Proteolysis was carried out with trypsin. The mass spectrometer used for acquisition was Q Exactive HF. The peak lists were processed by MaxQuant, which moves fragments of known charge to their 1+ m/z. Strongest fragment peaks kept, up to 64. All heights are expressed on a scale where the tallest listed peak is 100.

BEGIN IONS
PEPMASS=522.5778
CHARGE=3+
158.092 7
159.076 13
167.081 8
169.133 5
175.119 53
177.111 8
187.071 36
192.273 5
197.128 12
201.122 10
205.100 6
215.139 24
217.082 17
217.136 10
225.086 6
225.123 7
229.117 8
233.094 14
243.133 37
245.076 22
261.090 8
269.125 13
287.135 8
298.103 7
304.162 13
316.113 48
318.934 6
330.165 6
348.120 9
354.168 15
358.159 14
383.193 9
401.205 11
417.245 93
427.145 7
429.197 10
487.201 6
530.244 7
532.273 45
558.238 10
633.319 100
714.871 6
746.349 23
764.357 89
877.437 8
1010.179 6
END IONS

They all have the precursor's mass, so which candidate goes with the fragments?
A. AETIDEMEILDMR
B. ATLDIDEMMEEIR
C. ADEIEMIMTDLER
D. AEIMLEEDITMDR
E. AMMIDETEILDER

Candidate C.

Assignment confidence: 99%
Assigned peaks: 175.119 y(1); 304.162 y(2); 417.245 y(3); 532.273 y(4); 633.319 y(5); 764.357 y(6); 877.437 y(7); 187.071 b(2); 316.113 b(3); 429.197 b(4); 558.238 b(5); 158.092 y(1)-NH3; 287.135 y(2)-NH3; 746.349 y(6)-H2O; 298.103 b(3)-H2O; 159.076 a(2); 401.205 a(4); 530.244 a(5); 201.122 internal DL-CO; 205.100 internal MT-CO; 215.139 internal EI-CO; 217.082 internal TD; 225.123 internal EI-H2O; 229.117 internal DL; 233.094 internal MT; 243.133 internal EI; 245.076 internal DE; 261.090 internal EM; 330.165 internal TDL; 348.120 internal MTD; 358.159 internal DEI; 487.201 internal DEIE